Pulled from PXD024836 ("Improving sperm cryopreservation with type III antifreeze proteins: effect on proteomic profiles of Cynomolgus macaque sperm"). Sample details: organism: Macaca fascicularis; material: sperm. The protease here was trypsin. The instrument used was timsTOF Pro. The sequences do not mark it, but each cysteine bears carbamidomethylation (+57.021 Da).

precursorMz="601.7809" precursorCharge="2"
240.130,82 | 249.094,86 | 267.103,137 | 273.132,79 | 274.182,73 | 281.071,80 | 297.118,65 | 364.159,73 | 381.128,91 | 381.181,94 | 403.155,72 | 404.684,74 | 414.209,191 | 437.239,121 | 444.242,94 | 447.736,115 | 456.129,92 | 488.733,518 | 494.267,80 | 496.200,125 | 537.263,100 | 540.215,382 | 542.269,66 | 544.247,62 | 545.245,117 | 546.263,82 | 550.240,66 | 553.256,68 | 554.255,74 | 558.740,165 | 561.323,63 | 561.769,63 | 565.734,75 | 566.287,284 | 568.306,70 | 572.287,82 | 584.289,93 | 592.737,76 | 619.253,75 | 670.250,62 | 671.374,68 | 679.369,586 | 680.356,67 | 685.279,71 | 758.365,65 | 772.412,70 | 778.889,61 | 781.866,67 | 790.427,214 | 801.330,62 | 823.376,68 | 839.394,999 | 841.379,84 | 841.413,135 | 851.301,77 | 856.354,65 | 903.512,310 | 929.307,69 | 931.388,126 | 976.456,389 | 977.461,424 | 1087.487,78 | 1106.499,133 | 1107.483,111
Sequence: PEHCIEYVR (confidence 99%)
Elemental formula: C52H79N15O16S
Theoretical neutral mass: 1201.5550 Da
Explained intensity: 47%
Bonds covered: 7 of 8
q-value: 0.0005
Peptide ends: one end was not made by the enzyme
Order not shown by the fragments: V8-R9
Identified fragments:
240.130,82 "?" | 249.094,86 "?" | 267.103,137 "?" | 273.132,79 "?" | 274.182,73 "y2" | 281.071,80 "?" | 297.118,65 "?" | 364.159,73 "b3" | 381.128,91 "?" | 381.181,94 "?" | 403.155,72 "?" | 404.684,74 "?" | 414.209,191 "?" | 437.239,121 "y3" | 444.242,94 "?" | 447.736,115 "?" | 456.129,92 "?" | 488.733,518 "y7^2" | 494.267,80 "?" | 496.200,125 "?" | 537.263,100 "?" | 540.215,382 "int EHCI" | 542.269,66 "?" | 544.247,62 "y8-H2O^2" | 545.245,117 "?" | 546.263,82 "?" | 550.240,66 "?" | 553.256,68 "y8^2" | 554.255,74 "?" | 558.740,165 "?" | 561.323,63 "?" | 561.769,63 "?" | 565.734,75 "?" | 566.287,284 "y4" | 568.306,70 "?" | 572.287,82 "?" | 584.289,93 "?" | 592.737,76 "?" | 619.253,75 "b5-H2O" | 670.250,62 "?" | 671.374,68 "?" | 679.369,586 "y5" | 680.356,67 "?" | 685.279,71 "?" | 758.365,65 "?" | 772.412,70 "?" | 778.889,61 "?" | 781.866,67 "?" | 790.427,214 "?" | 801.330,62 "?" | 823.376,68 "?" | 839.394,999 "y6" | 841.379,84 "?" | 841.413,135 "?" | 851.301,77 "?" | 856.354,65 "?" | 903.512,310 "?" | 929.307,69 "?" | 931.388,126 "?" | 976.456,389 "y7" | 977.461,424 "y7 13C" | 1087.487,78 "y8-H2O" | 1106.499,133 "?" | 1107.483,111 "?"